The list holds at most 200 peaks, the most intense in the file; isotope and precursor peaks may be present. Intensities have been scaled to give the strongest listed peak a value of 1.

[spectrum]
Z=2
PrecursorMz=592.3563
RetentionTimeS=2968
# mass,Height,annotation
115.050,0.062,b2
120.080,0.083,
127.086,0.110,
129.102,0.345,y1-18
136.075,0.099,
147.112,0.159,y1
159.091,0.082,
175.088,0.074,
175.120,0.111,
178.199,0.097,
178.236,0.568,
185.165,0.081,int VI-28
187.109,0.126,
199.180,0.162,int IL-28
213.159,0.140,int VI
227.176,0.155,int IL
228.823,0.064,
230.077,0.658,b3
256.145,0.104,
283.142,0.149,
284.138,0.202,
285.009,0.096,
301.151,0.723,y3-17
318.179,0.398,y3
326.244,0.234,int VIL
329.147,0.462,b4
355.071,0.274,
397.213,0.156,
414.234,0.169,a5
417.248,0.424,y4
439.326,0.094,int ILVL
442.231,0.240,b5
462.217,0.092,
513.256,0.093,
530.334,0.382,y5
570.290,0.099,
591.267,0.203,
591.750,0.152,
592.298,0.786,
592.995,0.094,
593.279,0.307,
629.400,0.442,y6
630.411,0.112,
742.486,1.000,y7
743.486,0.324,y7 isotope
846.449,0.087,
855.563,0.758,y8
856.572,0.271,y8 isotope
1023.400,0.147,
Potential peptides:
- GGDVILVLVGNK, probability 99%
Formula: C53H94N14O16; Theoretical neutral mass: 1182.6972 Da; Mass error: +0.7 ppm; Matched intensity: 63%; Cleavages seen: 9 of 11; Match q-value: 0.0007; Protein match: Uncharacterized protein (I4F81_002814, A0ACC3BR54); Residues the ladder does not order: G10-N11

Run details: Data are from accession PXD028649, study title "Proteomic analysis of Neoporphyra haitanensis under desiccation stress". This one is from Pyropia haitanensis. Recorded for this sample: material: thalli; treatment: desiccation to 5% relative water content. Proteolysis: trypsin. Acquired on Orbitrap Fusion Lumos with HCD.